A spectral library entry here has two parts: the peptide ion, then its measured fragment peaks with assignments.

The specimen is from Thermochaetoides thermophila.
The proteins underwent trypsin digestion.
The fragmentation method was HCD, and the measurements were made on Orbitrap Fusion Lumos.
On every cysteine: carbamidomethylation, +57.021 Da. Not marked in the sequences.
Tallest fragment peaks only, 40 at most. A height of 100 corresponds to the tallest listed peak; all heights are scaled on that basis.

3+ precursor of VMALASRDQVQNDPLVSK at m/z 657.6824
183.148=11
187.144=8
191.118=13
203.121=100 "a2"
219.113=7
226.118=8
231.116=50 "b2"
234.145=34 "y2"
261.156=9
302.153=33 "b3"
333.212=15 "y3"
543.350=69 "y5"
550.777=41
559.294=7
628.221=10
648.832=13
742.385=9
743.384=12 "y13^2"
761.383=7
778.904=44 "y14^2"
835.445=30 "y15^2"
862.455=7 "y16-NH3^2"
863.456=11
870.965=99 "y16^2"
900.475=9 "y8"
936.484=15 "y17^2"
936.986=21 "y17^2 M+1"
943.424=9
972.492=9 "b9"
986.443=9
999.535=7
1003.492=9
1013.471=7
1014.459=15
1127.543=18
1187.308=10
1198.581=48
1329.630=11
1410.725=7
1507.787=11
Certainty: 99%

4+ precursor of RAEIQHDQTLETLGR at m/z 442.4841
186.123=10
187.144=15
215.113=11 "y2-NH3"
223.639=9 "y4^2"
232.140=46 "y2"
303.202=11
307.150=14
345.224=31 "y3"
349.233=39
354.509=9
355.677=11
357.188=34 "b3"
368.199=15 "b6^2"
393.688=12
406.735=22
416.286=11
425.712=56 "b7^2"
434.224=23
446.272=71 "y4"
470.271=11 "b4"
471.267=30
475.744=14
487.323=54
489.741=84 "b8^2"
516.278=15
518.254=23
526.266=14
531.259=100 "b9-H2O^2"
540.264=38 "b9^2"
557.304=39 "y5-H2O"
571.333=17
575.314=64 "y5"
598.331=33 "b5"
600.409=9
613.295=10
689.393=9
697.460=42
735.388=11 "b6"
786.369=12
850.414=14 "b7"
Certainty: 99%

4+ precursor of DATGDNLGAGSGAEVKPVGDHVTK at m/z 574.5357
187.071=37 "b2"
230.077=7 "internal DN"
248.160=18 "y2"
258.108=8 "internal GAE"
274.103=10 "internal TGD"
287.098=9 "internal GDN"
288.118=10 "b3"
327.130=9 "b4-H2O"
345.141=8 "b4"
388.146=11 "internal TGDN"
442.157=10 "b5-H2O"
446.245=7 "y13^3"
483.219=8
484.288=22 "y4"
488.260=8
490.779=9 "y9^2"
501.230=10
539.174=9
556.199=29 "b6-H2O"
565.782=8
611.278=8
629.286=9
640.354=10 "y12^2"
656.336=9 "y6"
668.864=36 "y13^2"
681.342=7
712.380=22 "y14^2"
722.856=9
726.303=17 "b8-H2O"
731.882=18 "y15-H2O^2"
740.890=76 "y15^2"
776.409=34 "y16^2"
795.915=10 "y17-H2O^2"
796.416=15 "y17-H2O^2 M+1"
804.920=100 "y17^2"
834.451=9 "y8-H2O"
852.456=76 "y8"
980.551=21 "y9"
1048.494=25
1079.617=8 "y10"
Certainty: 99%

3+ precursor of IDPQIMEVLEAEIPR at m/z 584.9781
183.113=8
195.087=7
201.123=17 "a2"
211.144=9 "internal IP"
215.139=13 "internal LE-CO"
226.118=38 "internal PQ"
229.118=15 "b2"
243.133=18 "internal LE"
255.145=18 "y2-NH3"
272.171=44 "y2"
326.171=8 "b3"
339.202=34 "internal PQI"
341.146=8 "internal DPQ"
357.159=6
357.250=82
360.160=7 "internal MEV"
385.256=34 "y3"
396.188=7
454.230=8 "b4"
514.298=35 "y4"
567.313=25 "b5"
599.285=27 "internal PQIME"
696.366=14 "y6-H2O"
698.353=36 "b6"
714.310=13
714.377=100 "y6"
722.707=9
751.400=7
813.381=13
827.393=30 "b7"
827.463=35 "y7"
859.497=6
909.417=7
926.463=27 "b8"
957.451=7
1056.157=6
1169.083=7
1186.607=10 "y10"
1203.476=6
1299.696=9 "y11"
Certainty: 99%

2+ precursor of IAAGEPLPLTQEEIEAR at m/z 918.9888
183.148=18 "internal PL-CO"
185.127=14 "b2"
187.070=8 "internal GE"
200.102=4 "internal AAG"
211.143=17 "internal PL"
227.102=5 "internal EP"
246.155=11 "y2"
256.164=5 "b3"
258.107=16 "internal QE"
269.148=6
284.123=6 "internal GEP"
300.155=4
301.150=3
313.187=4 "b4"
324.227=4 "internal LPL"
326.170=5
329.144=19 "internal AAGE"
355.160=3 "internal AGEP"
371.192=6
375.197=3 "y3"
397.207=11 "internal GEPL"
414.234=6 "a5"
424.219=4 "b5-H2O"
442.229=6 "b5"
488.280=5 "y4"
510.292=3
539.280=6 "b6"
584.302=4 "y10-H2O^2"
593.307=26 "y10^2"
617.323=5 "y5"
652.365=4 "b7"
746.366=5 "y6"
874.424=7 "y7"
975.471=19 "y8"
1088.556=6 "y9"
1185.609=100 "y10"
1298.697=9 "y11"
1395.746=98 "y12"
1581.812=4 "y14"
1582.819=7 "y14 M+1"
Certainty: 99%